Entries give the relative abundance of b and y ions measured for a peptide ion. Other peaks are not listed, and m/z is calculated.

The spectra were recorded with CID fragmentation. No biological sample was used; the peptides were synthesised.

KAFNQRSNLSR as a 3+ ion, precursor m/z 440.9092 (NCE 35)
175.119 : 1 <y1>
430.738 : 2 <y7^2+>
487.760 : 4 <y8^2+>
561.294 : 45 <y9^2+>
573.804 : 2 <b10^2+>
576.310 : 1 <y5>
596.813 : 100 <y10^2+>

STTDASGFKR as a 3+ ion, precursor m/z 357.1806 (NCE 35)
189.087 : 11 <b2>
290.135 : 1 <b3>
333.190 : 7 <y6^2+>
390.704 : 8 <y7^2+>
441.227 : 100 <y8^2+>
491.751 : 4 <y9^2+>

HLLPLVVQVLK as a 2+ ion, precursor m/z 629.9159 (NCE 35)
251.150 : 38 <b2>
364.234 : 21 <b3>
386.758 : 3 <b7^2+>
448.302 : 3 <y8^2+>
487.324 : 2 <y4>
500.321 : 3 <b9^2+>
574.371 : 1 <b5>
586.392 : 2 <y5>
673.440 : 4 <b6>
685.461 : 2 <y6>
772.508 : 2 <b7>
895.598 : 100 <y8>
900.567 : 3 <b8>
999.635 : 4 <b9>
1008.682 : 79 <y9>
1112.719 : 3 <b10>
1121.766 : 10 <y10>

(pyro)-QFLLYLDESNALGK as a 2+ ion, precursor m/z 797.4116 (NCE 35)
317.218 : 10 <y3>
372.192 : 24 <b3>
388.255 : 7 <y4>
473.746 : 1 <y9^2+>
485.276 : 65 <b4>
502.298 : 15 <y5>
555.277 : 5 <y10^2+>
589.330 : 22 <y6>
611.819 : 16 <y11^2+>
648.339 : 91 <b5>
668.361 : 16 <y12^2+>
718.373 : 21 <y7>
741.896 : 18 <y13^2+>
761.423 : 63 <b6>
833.400 : 89 <y8>
876.450 : 5 <b7>
946.484 : 100 <y9>
1005.493 : 10 <b8>
1092.525 : 12 <b9>
1109.547 : 93 <y10>
1206.568 : 1 <b10>
1222.631 : 3 <y11>
1277.605 : 23 <b11>
1335.715 : 2 <y12>
1390.689 : 42 <b12>
1447.710 : 6 <b13>

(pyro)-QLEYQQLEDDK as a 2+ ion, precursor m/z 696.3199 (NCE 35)
225.123 : 7 <b2>
262.140 : 15 <y2>
354.166 : 27 <b3>
374.180 : 1 <y6^2+>
377.167 : 60 <y3>
438.209 : 2 <y7^2+>
506.209 : 88 <y4>
517.229 : 48 <b4>
519.741 : 35 <y8^2+>
584.262 : 30 <y9^2+>
619.293 : 80 <y5>
640.804 : 2 <y10^2+>
645.288 : 54 <b5>
747.352 : 100 <y6>
773.346 : 51 <b6>
875.411 : 80 <y7>
886.430 : 96 <b7>
1015.473 : 42 <b8>
1038.474 : 43 <y8>
1130.500 : 7 <b9>
1167.516 : 1 <y9>
1245.527 : 6 <b10>

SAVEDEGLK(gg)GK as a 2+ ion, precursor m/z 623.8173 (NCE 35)
204.134 : 15 <y2>
258.145 : 12 <b3>
387.187 : 8 <b4>
430.727 : 2 <y7^2+>
446.272 : 40 <y3>
495.249 : 6 <y8^2+>
502.214 : 11 <b5>
544.783 : 100 <y9^2+>
559.356 : 11 <y4>
580.301 : 6 <y10^2+>
616.378 : 33 <y5>
631.257 : 3 <b6>
688.278 : 4 <b7>
745.420 : 36 <y6>
801.362 : 13 <b8>
860.447 : 66 <y7>
989.490 : 60 <y8>
1043.500 : 29 <b9>
1088.558 : 9 <y9>
1100.522 : 4 <b10>

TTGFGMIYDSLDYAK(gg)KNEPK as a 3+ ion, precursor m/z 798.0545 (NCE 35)
407.193 : 2 <b4>
487.251 : 1 <y4>
546.296 : 3 <y8^2+>
595.254 : 2 <b6>
703.867 : 3 <y11^2+>
708.339 : 2 <b7>
761.381 : 7 <y12^2+>
842.912 : 19 <y13^2+>
871.402 : 1 <b8>
899.455 : 21 <y14^2+>
964.975 : 20 <y15^2+>
1067.020 : 6 <y17^2+>
1074.999 : 3 <b18^2+>
1091.584 : 1 <y8>
1095.530 : 100 <y18^2+>
1146.054 : 2 <y19^2+>

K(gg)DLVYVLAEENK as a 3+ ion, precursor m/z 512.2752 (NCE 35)
261.156 : 5 <y2>
285.666 : 1 <b4^2+>
295.643 : 4 <y5^2+>
352.185 : 28 <y6^2+>
358.172 : 1 <b2>
367.198 : 5 <b5^2+>
390.198 : 9 <y3>
401.719 : 11 <y7^2+>
416.732 : 42 <b6^2+>
471.256 : 3 <b3>
473.274 : 100 <b7^2+>
483.251 : 11 <y8^2+>
519.241 : 17 <y4>
532.785 : 1 <y9^2+>
570.325 : 6 <b4>
573.314 : 20 <b9^2+>
589.327 : 3 <y10^2+>
590.278 : 63 <y5>
646.840 : 2 <y11^2+>
694.856 : 6 <b11^2+>
703.362 : 33 <y6>
733.388 : 21 <b5>
802.430 : 3 <y7>
832.456 : 36 <b6>
945.540 : 4 <b7>
965.494 : 1 <y8>

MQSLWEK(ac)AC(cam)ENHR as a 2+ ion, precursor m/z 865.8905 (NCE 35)
260.106 : 6 <b2>
312.178 : 13 <y2>
347.138 : 8 <b3>
426.221 : 18 <y3>
460.222 : 5 <b4>
478.722 : 1 <y7^2+>
508.747 : 1 <b8^2+>
543.243 : 1 <y8^2+>
555.263 : 21 <y4>
588.762 : 2 <b9^2+>
636.283 : 19 <y9^2+>
646.302 : 8 <b5>
692.825 : 17 <y10^2+>
715.294 : 65 <y5>
736.341 : 61 <y11^2+>
775.344 : 9 <b6>
786.331 : 88 <y6>
800.370 : 9 <y12^2+>
945.450 : 12 <b7>
956.437 : 79 <y7>
1016.487 : 11 <b8>
1085.479 : 100 <y8>
1176.518 : 3 <b9>
1271.559 : 85 <y9>
1305.560 : 7 <b10>
1384.643 : 11 <y10>
1419.603 : 5 <b11>
1471.675 : 25 <y11>
1556.662 : 16 <b12>

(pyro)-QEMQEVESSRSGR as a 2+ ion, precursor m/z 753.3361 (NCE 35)
232.140 : 2 <y2>
241.082 : 8 <b2>
319.172 : 18 <y3>
325.172 : 18 <y6^2+>
372.122 : 35 <b3>
389.694 : 4 <y7^2+>
439.228 : 57 <y8^2+>
475.274 : 7 <y4>
500.181 : 22 <b4>
503.749 : 5 <y9^2+>
562.306 : 7 <y5>
567.779 : 10 <y10^2+>
594.253 : 1 <b10^2+>
629.224 : 79 <b5>
633.299 : 100 <y11^2+>
649.338 : 47 <y6>
666.280 : 2 <b12^2+>
697.820 : 2 <y12^2+>
728.292 : 10 <b6>
778.380 : 8 <y7>
857.335 : 1 <b7>
877.449 : 6 <y8>
1006.491 : 4 <y9>
1187.500 : 20 <b10>
1274.532 : 6 <b11>
1331.553 : 16 <b12>

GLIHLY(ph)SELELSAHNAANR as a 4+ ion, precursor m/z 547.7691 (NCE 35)
171.113 : 3 <b2>
175.119 : 2 <y1>
211.132 : 2 <b4^2+>
216.122 : 4 <y4^2+>
280.807 : 1 <y8^3+>
284.197 : 2 <b3>
289.162 : 3 <y2>
318.502 : 2 <y9^3+>
341.673 : 8 <y6^2+>
360.199 : 6 <y3>
361.516 : 2 <y10^3+>
377.191 : 26 <y7^2+>
389.188 : 6 <b6^2+>
399.211 : 23 <y11^3+>
420.707 : 47 <y8^2+>
421.256 : 26 <b4>
431.236 : 3 <y4>
432.704 : 4 <b7^2+>
442.225 : 1 <y12^3+>
471.236 : 6 <y13^3+>
477.249 : 100 <y9^2+>
497.226 : 22 <b8^2+>
534.340 : 8 <b5>
541.771 : 60 <y10^2+>
553.768 : 9 <b9^2+>
586.613 : 2 <b15^3+>
589.940 : 4 <y15^3+>
598.313 : 34 <y11^2+>
610.292 : 10 <b16^3+>
618.289 : 49 <b10^2+>
633.972 : 3 <b17^3+>
635.627 : 3 <y16^3+>
662.834 : 8 <y12^2+>
671.986 : 5 <b18^3+>
673.321 : 34 <y17^3+>
674.831 : 24 <b11^2+>
682.338 : 10 <y6>
706.350 : 11 <y13^2+>
711.016 : 2 <y18^3+>
718.347 : 16 <b12^2+>
753.375 : 3 <y7>
753.866 : 1 <b13^2+>
777.370 : 9 <b6>
864.402 : 2 <b7>
879.417 : 2 <b15^2+>
884.407 : 2 <y15^2+>
993.444 : 20 <b8>
1106.528 : 4 <b9>
1235.571 : 4 <b10>

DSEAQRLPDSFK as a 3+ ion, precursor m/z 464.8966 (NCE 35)
203.066 : 12 <b2>
297.150 : 10 <y5^2+>
332.109 : 5 <b3>
344.156 : 12 <b6^2+>
381.213 : 4 <y3>
400.698 : 25 <b7^2+>
403.146 : 9 <b4>
431.743 : 17 <y7^2+>
449.225 : 7 <b8^2+>
496.240 : 24 <y4>
506.738 : 1 <b9^2+>
531.205 : 76 <b5>
550.254 : 1 <b10^2+>
593.293 : 52 <y5>
595.812 : 100 <y10^2+>
623.789 : 4 <b11^2+>
639.328 : 6 <y11^2+>
687.306 : 7 <b6>
706.377 : 3 <y6>
800.390 : 3 <b7>

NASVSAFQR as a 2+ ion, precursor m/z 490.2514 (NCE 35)
175.119 : 4 <y1>
186.087 : 35 <b2>
273.119 : 9 <b3>
303.178 : 10 <y2>
354.195 : 52 <y6^2+>
372.188 : 14 <b4>
397.711 : 5 <y7^2+>
433.230 : 5 <y8^2+>
450.246 : 20 <y3>
459.220 : 8 <b5>
521.283 : 15 <y4>
530.257 : 5 <b6>
608.315 : 100 <y5>
677.325 : 5 <b7>
707.383 : 47 <y6>
794.416 : 75 <y7>
805.384 : 5 <b8>

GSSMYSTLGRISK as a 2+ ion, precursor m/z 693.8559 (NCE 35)
232.093 : 3 <b3>
234.145 : 10 <y2>
337.221 : 1 <y6^2+>
347.229 : 11 <y3>
363.133 : 4 <b4>
387.745 : 3 <y7^2+>
431.261 : 5 <y8^2+>
503.330 : 12 <y4>
512.793 : 14 <y9^2+>
520.745 : 7 <b10^2+>
526.197 : 7 <b5>
560.352 : 65 <y5>
577.287 : 6 <b11^2+>
578.313 : 24 <y10^2+>
613.229 : 7 <b6>
620.803 : 8 <b12^2+>
621.829 : 23 <y11^2+>
665.345 : 16 <y12^2+>
673.436 : 35 <y6>
714.276 : 1 <b7>
774.483 : 43 <y7>
827.360 : 4 <b8>
861.515 : 100 <y8>
884.382 : 2 <b9>
1024.579 : 46 <y9>
1040.483 : 21 <b10>
1153.567 : 36 <b11>
1155.619 : 6 <y10>
1240.599 : 25 <b12>
1242.651 : 3 <y11>